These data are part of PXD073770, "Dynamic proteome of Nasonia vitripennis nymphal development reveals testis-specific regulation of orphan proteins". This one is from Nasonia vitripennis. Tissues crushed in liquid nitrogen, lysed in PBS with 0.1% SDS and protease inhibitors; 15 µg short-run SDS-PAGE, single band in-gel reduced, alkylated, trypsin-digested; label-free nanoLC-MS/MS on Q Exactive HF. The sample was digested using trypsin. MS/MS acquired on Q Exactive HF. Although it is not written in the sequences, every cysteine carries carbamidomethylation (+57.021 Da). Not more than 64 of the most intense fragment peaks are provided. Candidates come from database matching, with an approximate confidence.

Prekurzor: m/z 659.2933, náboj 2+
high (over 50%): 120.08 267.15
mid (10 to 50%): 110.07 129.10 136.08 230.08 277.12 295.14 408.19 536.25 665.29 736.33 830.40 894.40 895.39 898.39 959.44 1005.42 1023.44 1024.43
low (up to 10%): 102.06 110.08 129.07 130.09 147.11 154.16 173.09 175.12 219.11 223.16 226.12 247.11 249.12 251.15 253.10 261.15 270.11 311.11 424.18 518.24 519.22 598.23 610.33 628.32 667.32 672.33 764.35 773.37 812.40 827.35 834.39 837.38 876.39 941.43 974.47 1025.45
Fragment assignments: 147.11 = y(1) +K | 261.15 = y(2) +N | 408.19 = y(3) +M(+15.99) | 536.25 = y(4) +Q | 665.29 = y(5) +E | 736.33 = y(6) +A | 837.38 = y(7) +T | 894.40 = y(8) +G | 1023.44 = y(9) +E | 295.14 = b(2) +FF | 424.18 = b(3) +E | 129.10 = y(1)-H2O | 130.09 = y(1)-NH3 | 518.24 = y(4)-H2O | 519.22 = y(4)-NH3 | 672.33 = y(6)-CH4SO | 773.37 = y(7)-CH4SO | 876.39 = y(8)-H2O | 959.44 = y(9)-CH4SO | 1005.42 = y(9)-H2O | 267.15 = a(2) | 173.09 = int. TA | 249.12 = int. FE-CO | 277.12 = int. FE | 102.06 = E immonium | 120.08 = F immonium
Putative IDs:
1) FFEGTAEQM(+15.99)NK | 99%
Modifications: oxidation on M9 | Formula: C57H84N14O20S | Precursor error: +1.0 ppm | Matched intensity: 71% | Protein: hydroxyacylglutathione hydrolase (100118152, A0A7M7G347) | Position in protein: 189-199